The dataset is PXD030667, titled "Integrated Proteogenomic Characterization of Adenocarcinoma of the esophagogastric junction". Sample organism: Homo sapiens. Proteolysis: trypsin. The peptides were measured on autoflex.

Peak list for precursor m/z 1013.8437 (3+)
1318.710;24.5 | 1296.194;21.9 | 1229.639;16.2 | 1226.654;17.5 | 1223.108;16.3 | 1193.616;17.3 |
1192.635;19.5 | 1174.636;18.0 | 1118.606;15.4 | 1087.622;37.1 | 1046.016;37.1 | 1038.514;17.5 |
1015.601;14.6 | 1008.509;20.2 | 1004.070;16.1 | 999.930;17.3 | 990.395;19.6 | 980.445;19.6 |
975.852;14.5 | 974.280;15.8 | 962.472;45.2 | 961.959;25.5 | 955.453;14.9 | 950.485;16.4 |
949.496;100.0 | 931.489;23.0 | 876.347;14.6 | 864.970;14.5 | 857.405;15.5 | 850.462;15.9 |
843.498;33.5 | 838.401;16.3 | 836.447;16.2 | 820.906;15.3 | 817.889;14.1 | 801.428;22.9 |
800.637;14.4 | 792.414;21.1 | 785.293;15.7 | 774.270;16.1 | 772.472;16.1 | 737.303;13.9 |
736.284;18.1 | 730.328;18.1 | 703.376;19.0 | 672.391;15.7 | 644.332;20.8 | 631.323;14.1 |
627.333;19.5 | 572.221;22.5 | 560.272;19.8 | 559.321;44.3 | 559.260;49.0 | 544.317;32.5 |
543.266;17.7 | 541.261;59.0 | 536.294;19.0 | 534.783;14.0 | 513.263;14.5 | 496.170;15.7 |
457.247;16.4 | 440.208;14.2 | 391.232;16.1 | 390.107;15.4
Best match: LGSAETPPPVPAPGS[Phospho]PVSGSSPFATQVGVIR
Conf.: leaning, 75%
Also possible: LGSAETPPPVPAPGSPVS[Phospho]GSSPFATQVGVIR - doubtful, 10%
Species: Homo sapiens
Precursor neutral mass: 3038.509 Da
Matched peaks, assuming the first:
1318.710;24.5 y13 | 1296.194;21.9 unassigned | 1229.639;16.2 unassigned | 1226.654;17.5 unassigned | 1223.108;16.3 unassigned | 1193.616;17.3 unassigned |
1192.635;19.5 unassigned | 1174.636;18.0 y11 | 1118.606;15.4 unassigned | 1087.622;37.1 y10 | 1046.016;37.1 y21²⁺ | 1038.514;17.5 unassigned |
1015.601;14.6 unassigned | 1008.509;20.2 unassigned | 1004.070;16.1 unassigned | 999.930;17.3 unassigned | 990.395;19.6 unassigned | 980.445;19.6 unassigned |
975.852;14.5 unassigned | 974.280;15.8 unassigned | 962.472;45.2 unassigned | 961.959;25.5 y19²⁺ | 955.453;14.9 unassigned | 950.485;16.4 unassigned |
949.496;100.0 b10 | 931.489;23.0 b10-H2O | 876.347;14.6 unassigned | 864.970;14.5 unassigned | 857.405;15.5 unassigned | 850.462;15.9 unassigned |
843.498;33.5 y8 | 838.401;16.3 unassigned | 836.447;16.2 unassigned | 820.906;15.3 unassigned | 817.889;14.1 unassigned | 801.428;22.9 y16²⁺ |
800.637;14.4 unassigned | 792.414;21.1 unassigned | 785.293;15.7 unassigned | 774.270;16.1 unassigned | 772.472;16.1 y7 | 737.303;13.9 unassigned |
736.284;18.1 unassigned | 730.328;18.1 unassigned | 703.376;19.0 y14²⁺ | 672.391;15.7 unassigned | 644.332;20.8 unassigned | 631.323;14.1 unassigned |
627.333;19.5 unassigned | 572.221;22.5 unassigned | 560.272;19.8 unassigned | 559.321;44.3 internal PPPVPA | 559.260;49.0 unassigned | 544.317;32.5 y10²⁺ |
543.266;17.7 unassigned | 541.261;59.0 b6-H2O | 536.294;19.0 unassigned | 534.783;14.0 unassigned | 513.263;14.5 unassigned | 496.170;15.7 unassigned |
457.247;16.4 unassigned | 440.208;14.2 b5-H2O | 391.232;16.1 internal PPPV | 390.107;15.4 unassigned